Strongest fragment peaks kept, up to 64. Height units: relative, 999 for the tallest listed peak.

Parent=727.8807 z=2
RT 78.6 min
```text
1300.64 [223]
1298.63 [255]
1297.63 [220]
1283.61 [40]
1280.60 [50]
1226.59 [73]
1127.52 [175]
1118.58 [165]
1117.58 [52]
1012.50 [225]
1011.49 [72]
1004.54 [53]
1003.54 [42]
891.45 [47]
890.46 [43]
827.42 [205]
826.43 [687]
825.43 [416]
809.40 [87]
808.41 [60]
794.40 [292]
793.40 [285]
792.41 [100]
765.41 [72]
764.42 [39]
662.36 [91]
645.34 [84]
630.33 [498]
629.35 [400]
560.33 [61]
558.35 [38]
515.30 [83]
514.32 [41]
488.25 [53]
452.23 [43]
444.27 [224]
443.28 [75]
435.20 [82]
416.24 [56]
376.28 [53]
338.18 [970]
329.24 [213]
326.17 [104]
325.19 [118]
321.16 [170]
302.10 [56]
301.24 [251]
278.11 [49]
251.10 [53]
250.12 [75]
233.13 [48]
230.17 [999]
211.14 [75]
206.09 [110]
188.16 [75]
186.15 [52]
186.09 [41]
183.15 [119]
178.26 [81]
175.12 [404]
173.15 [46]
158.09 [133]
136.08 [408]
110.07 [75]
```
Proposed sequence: [TMT6plex]-VN[Deamidated]ADYPLNYR, high
Modified residues: a TMT 6/10/11-plex tag on the N-terminus and deamidation on N2
Elemental formula: C63[13C]4H100N15[15N]O20
Calculated mass: 1453.7404 Da
Share of listed intensity explained: 62%
Bonds covered: 9 of 9
Protein match: Rubrerythrin (Dhaf_0382, B8G1S6)
Neutral mass: 1453.747 Da
Matched peaks:
```text
1300.64 [223] ?
1298.63 [255] ?
1297.63 [220] ?
1283.61 [40] ?
1280.60 [50] ?
1226.59 [73] ?
1127.52 [175] ?
1118.58 [165] ?
1117.58 [52] b8
1012.50 [225] ?
1011.49 [72] y8
1004.54 [53] ?
1003.54 [42] b7
891.45 [47] b6 M+1
890.46 [43] b6
827.42 [205] ?
826.43 [687] ?
825.43 [416] y6
809.40 [87] ?
808.41 [60] y6-NH3
794.40 [292] b5 M+1
793.40 [285] b5
792.41 [100] ?
765.41 [72] a5
764.42 [39] ?
662.36 [91] y5
645.34 [84] y5-NH3
630.33 [498] b4
629.35 [400] ?
560.33 [61] ?
558.35 [38] ?
515.30 [83] b3
514.32 [41] ?
488.25 [53] int(YPLN)
452.23 [43] y3
444.27 [224] b2
443.28 [75] ?
435.20 [82] y3-NH3
416.24 [56] ?
376.28 [53] ?
338.18 [970] y2
329.24 [213] b1
326.17 [104] ?
325.19 [118] int(PLN)
321.16 [170] y2-NH3
302.10 [56] int(N[Deamidated]AD)
301.24 [251] a1
278.11 [49] int(NY)
251.10 [53] ?
250.12 [75] int(NY-CO)
233.13 [48] ?
230.17 [999] cleaved tag
211.14 [75] int(PL)
206.09 [110] ?
188.16 [75] ?
186.15 [52] ?
186.09 [41] ?
183.15 [119] int(PL-CO)
178.26 [81] ?
175.12 [404] y1
173.15 [46] ?
158.09 [133] y1-NH3
136.08 [408] imm(Y)
110.07 [75] ?
```

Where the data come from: Sample origin: Desulfitobacterium hafniense DCB-2. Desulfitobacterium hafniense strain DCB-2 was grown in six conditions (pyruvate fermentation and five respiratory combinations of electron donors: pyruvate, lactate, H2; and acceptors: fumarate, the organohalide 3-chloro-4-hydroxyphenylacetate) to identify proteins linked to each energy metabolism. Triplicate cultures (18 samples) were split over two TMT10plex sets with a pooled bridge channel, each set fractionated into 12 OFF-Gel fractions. Experimental condition: strain: DCB-2; material: cells; extract: OFF-Gel peptide fraction; fraction: 01. The peptides result from digestion with trypsin. For these measurements the instrument was Orbitrap Fusion Lumos and fragmentation was done by HCD.